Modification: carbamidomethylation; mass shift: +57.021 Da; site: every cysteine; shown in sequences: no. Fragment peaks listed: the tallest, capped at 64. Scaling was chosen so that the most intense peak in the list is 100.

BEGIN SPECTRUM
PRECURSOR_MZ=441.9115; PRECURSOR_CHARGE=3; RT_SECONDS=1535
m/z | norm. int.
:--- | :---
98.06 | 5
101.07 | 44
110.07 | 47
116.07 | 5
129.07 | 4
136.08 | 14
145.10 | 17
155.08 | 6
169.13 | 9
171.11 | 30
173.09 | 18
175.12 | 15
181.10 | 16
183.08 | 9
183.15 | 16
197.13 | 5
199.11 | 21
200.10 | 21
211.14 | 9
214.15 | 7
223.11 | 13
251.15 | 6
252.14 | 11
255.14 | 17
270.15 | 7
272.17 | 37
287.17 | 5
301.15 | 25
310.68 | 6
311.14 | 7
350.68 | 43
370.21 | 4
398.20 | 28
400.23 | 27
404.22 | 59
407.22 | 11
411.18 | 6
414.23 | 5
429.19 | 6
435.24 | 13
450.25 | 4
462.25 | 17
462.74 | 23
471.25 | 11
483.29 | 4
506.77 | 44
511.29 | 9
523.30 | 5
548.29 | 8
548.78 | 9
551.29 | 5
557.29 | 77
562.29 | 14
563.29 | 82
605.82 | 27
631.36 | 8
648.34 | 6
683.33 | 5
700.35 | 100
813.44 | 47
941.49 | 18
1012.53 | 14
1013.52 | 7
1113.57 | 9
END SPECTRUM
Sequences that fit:
1) LPTAQIHYQPR - 99%
Mods: none
Molecular formula: C60H94N18O16
Calculated monoisotopic mass: 1322.7095 Da
Cleavages seen: 10 of 10
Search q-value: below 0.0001
What each peak is:
| m/z | ion |
|---|---|
| 101.07 | immonium Q |
| 110.07 | immonium H |
| 136.08 | immonium Y |
| 145.10 | internal-TA-CO |
| 155.08 | internal-TA-H2O |
| 171.11 | internal-PT-CO |
| 173.09 | internal-TA |
| 175.12 | y1 |
| 181.10 | internal-PT-H2O |
| 183.15 | a2 |
| 199.11 | internal-PT |
| 200.10 | internal-AQ |
| 211.14 | b2 |
| 251.15 | internal-IH |
| 252.14 | internal-PTA-H2O |
| 255.14 | y2-NH3 |
| 270.15 | internal-PTA |
| 272.17 | y2 |
| 301.15 | internal-TAQ |
| 350.68 | y5^2 |
| 398.20 | internal-PTAQ |
| 400.23 | y3 |
| 404.22 | y10^3 |
| 407.22 | y6^2 |
| 414.23 | internal-TAQI |
| 429.19 | internal-HYQ |
| 450.25 | internal-AQIH |
| 462.74 | y7-NH3^2 |
| 471.25 | y7^2 |
| 483.29 | a5 |
| 506.77 | y8^2 |
| 511.29 | b5 |
| 548.29 | y9-H2O^2 |
| 548.78 | y9-NH3^2 |
| 557.29 | y9^2 |
| 563.29 | y4 |
| 605.82 | y10^2 |
| 648.34 | internal-PTAQIH |
| 683.33 | y5-NH3 |
| 700.35 | y5 |
| 813.44 | y6 |
| 941.49 | y7 |
| 1012.53 | y8 |
| 1113.57 | y9 |

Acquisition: Peptides were generated by digestion with trypsin. Fragmentation method: HCD.